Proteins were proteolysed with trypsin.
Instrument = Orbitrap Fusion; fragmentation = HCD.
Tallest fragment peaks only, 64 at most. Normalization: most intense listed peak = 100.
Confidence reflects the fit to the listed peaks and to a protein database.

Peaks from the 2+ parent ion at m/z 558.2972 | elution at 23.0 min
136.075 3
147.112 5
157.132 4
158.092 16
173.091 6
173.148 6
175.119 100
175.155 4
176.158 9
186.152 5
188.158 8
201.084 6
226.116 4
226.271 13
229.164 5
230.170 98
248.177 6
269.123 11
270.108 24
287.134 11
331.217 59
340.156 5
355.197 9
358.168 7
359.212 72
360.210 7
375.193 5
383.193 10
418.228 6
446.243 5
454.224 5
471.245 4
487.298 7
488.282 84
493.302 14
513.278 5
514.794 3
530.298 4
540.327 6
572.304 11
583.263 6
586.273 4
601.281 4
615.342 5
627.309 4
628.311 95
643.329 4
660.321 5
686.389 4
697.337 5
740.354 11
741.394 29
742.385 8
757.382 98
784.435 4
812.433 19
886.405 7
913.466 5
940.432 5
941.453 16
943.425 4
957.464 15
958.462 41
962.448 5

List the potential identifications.
  (+229.16)-EPGDLAER, near certain, 99%

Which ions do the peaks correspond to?
y1-NH3	158.092
y1	175.119
intact tag	230.170
internal PGD	270.108
y2-NH3	287.134
a1	331.217
y3-NH3	358.168
b1	359.212
y3	375.193
internal PGDL	383.193
y4	488.282
b4	628.311
y7-NH3	740.354
b5	741.394
y7	757.382
a6	784.435
b6	812.433

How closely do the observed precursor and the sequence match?
The theoretical value, m/z 558.2983, yields a relative error of -2.1 ppm.